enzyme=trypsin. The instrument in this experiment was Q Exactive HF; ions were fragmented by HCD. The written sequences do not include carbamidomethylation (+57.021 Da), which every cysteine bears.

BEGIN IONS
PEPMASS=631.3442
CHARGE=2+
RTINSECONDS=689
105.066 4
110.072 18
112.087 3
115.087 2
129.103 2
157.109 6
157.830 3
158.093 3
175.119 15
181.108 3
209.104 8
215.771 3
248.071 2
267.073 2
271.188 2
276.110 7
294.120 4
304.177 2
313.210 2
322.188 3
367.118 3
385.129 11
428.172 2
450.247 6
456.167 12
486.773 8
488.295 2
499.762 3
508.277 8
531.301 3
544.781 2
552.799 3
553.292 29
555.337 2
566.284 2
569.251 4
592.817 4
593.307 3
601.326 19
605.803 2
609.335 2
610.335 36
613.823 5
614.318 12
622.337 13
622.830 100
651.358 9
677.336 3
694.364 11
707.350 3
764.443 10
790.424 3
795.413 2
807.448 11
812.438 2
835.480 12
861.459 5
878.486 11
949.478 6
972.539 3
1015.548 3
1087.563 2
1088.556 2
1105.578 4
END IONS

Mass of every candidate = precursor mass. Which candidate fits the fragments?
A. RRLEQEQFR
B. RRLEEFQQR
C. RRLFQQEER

A.

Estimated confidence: 99%
What each peak is:
  175.119 y1
  322.188 y2
  450.247 y3
  707.350 y5
  949.478 y7
  1105.578 y8
  553.292 y8^2
  313.210 b2
  555.337 b4
  812.438 b6
  1087.563 b8
  157.109 y1-18
  158.093 y1-17
  304.177 y2-18
  1088.556 y8-17
  544.781 y8-17^2
  795.413 b6-17
  622.337 precursor-18^2
  622.830 precursor-17^2
  112.087 imm(R-17)